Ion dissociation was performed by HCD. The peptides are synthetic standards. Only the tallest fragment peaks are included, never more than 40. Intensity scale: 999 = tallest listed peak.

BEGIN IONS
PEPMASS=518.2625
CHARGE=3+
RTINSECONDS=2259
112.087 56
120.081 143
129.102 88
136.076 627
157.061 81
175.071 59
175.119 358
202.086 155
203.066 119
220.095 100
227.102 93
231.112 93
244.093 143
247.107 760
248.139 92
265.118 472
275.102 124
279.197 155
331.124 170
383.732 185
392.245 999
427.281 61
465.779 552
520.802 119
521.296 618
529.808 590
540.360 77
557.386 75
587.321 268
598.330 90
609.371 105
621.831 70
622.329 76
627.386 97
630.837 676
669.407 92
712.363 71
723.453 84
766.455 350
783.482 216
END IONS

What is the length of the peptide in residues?
It has 12 residues.

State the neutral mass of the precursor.
1551.766 Da [(m/z − 1.00728) × 3].

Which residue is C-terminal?
Arginine (R)

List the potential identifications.
- EYSDQFPEILRR | 0.99

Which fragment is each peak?
mz,ion
112.087,R-NH3 immonium
120.081,F immonium
136.076,Y immonium
175.071,internal SD-CO
175.119,y1
203.066,internal SD
227.102,internal PE
244.093,internal DQ
265.118,a2
275.102,b2-H2O
279.197,y4^2
331.124,internal SDQ
383.732,y6-NH3^2
392.245,y6^2
427.281,y3-NH3
465.779,y7^2
520.802,y8-H2O^2
521.296,y8-NH3^2
529.808,y8^2
540.360,y4-NH3
557.386,y4
587.321,y9^2
609.371,internal PEILR
621.831,y10-H2O^2
622.329,y10-NH3^2
630.837,y10^2
669.407,y5-NH3
712.363,y11^2
766.455,y6-NH3
783.482,y6

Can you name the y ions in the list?
y1, y4, y6, y7, y8, y9, y10 and y11.

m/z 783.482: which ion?
The peak at m/z 783.482 is the ion y6, which here means the last 6 residues (PEILRR), charge 1+.

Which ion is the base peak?
The ion y6^2 accounts for m/z 392.245: the last 6 residues (PEILRR), charge 2+.